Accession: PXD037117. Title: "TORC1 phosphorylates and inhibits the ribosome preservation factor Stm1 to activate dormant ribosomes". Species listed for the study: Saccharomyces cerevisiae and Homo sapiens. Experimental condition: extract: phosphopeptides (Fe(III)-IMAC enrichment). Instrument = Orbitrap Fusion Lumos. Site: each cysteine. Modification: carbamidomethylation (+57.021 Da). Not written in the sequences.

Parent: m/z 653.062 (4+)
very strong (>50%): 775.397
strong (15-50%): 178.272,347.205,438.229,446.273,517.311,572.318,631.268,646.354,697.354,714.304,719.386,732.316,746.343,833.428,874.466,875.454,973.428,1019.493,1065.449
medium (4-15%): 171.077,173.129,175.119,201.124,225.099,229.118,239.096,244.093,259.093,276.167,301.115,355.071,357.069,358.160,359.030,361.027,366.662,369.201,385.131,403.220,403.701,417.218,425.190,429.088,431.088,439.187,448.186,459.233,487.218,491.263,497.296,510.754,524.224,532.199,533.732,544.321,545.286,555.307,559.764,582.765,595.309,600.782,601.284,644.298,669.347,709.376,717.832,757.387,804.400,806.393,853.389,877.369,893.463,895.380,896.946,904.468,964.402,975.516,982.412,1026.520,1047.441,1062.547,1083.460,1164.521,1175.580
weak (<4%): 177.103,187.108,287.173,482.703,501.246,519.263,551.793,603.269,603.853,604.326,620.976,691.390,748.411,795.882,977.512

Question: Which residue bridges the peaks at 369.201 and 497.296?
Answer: Subtraction gives 128.095, which matches the residue mass of lysine (K) (128.095).

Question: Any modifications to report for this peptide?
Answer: Yes (phosphorylation on S19).

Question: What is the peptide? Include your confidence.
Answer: RQSSIFGGADVGFSGGIPS[Phospho]PDKGHR
Assignment confidence: almost certain, 99%
Lower-ranked matches: none close

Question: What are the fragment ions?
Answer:
175.119	y1
369.201	y3
497.296	y4
709.376	y6
973.428	y8
487.218	y8++
600.782	y11++
644.298	y12++
717.832	y13++
746.343	y14++
795.882	y15++
853.389	y16++
459.233	b4
572.318	b5
719.386	b6
833.428	b8
417.218	b8++
904.468	b9
1019.493	b10
1175.580	b12
875.454	y8-H3PO4
438.229	y8-H3PO4++
551.793	y11-H3PO4++
697.354	y14-H3PO4++
804.400	y16-H3PO4++
896.946	y19-H3PO4++
501.246	b10-H2O++
544.321	a5
691.390	a6
244.093	internal-GAD
301.115	internal-GGAD
601.284	y11++ iso1

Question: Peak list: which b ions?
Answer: b4, b5, b6, b8, b9, b10 and b12.

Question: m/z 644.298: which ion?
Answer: m/z 644.298 corresponds to y12++, i.e. the last 12 residues (SGGIPSPDKGHR), charge 2+.

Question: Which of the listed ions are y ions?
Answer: y1, y3, y4, y6, y8, y11, y12, y13, y14, y15 and y16.